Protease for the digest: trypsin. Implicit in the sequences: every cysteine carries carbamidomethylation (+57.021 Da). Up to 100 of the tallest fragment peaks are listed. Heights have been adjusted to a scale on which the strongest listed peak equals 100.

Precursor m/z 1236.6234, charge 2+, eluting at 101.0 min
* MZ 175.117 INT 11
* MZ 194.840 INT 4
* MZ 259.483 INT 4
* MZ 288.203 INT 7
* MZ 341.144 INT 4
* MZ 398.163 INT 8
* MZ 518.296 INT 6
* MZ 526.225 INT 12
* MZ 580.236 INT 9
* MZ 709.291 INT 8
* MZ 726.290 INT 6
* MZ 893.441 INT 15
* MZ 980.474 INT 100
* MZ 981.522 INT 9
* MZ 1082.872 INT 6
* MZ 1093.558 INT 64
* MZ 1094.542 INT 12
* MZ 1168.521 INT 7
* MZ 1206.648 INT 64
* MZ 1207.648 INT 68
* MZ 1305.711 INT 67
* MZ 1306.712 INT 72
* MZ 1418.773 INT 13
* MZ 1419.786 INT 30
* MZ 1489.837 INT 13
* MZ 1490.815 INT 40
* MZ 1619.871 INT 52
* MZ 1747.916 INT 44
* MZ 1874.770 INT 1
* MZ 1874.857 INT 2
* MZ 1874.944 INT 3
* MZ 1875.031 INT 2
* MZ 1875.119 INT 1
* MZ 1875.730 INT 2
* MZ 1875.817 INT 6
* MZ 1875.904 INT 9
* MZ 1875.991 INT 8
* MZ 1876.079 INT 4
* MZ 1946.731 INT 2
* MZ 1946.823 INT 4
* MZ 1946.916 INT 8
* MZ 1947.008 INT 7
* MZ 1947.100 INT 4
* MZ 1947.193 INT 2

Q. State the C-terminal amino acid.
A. Arginine, i.e. R.

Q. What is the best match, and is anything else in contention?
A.
1. GPDQQAEQEAIVLLSNFNTEIR (prob. 0.99)

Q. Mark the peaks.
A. 980.474: y8 | 1306.712: y11 isotope | 1207.648: y10 isotope | 1305.711: y11 | 1093.558: y9 | 1206.648: y10 | 893.441: y7 | 1418.773: y12 | 1489.837: y13 | 526.225: b5 | 175.117: y1 | 580.236: b6-NH3 | 709.291: b7-NH3 | 1875.991: y16 | 398.163: b4 | 1947.008: y17 | 288.203: y2 | 518.296: y4 | 341.144: PDQ internal

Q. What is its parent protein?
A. MON2 protein (SMACR_03354, A0A8S8ZKV0), residues 721 to 742.

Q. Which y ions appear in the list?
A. y1, y2, y4, y7, y8, y9, y10, y11, y12, y13, y16 and y17.

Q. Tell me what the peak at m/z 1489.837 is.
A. The ion observed at m/z 1489.837 is y13. It represents the last 13 residues (AIVLLSNFNTEIR), charge 1+.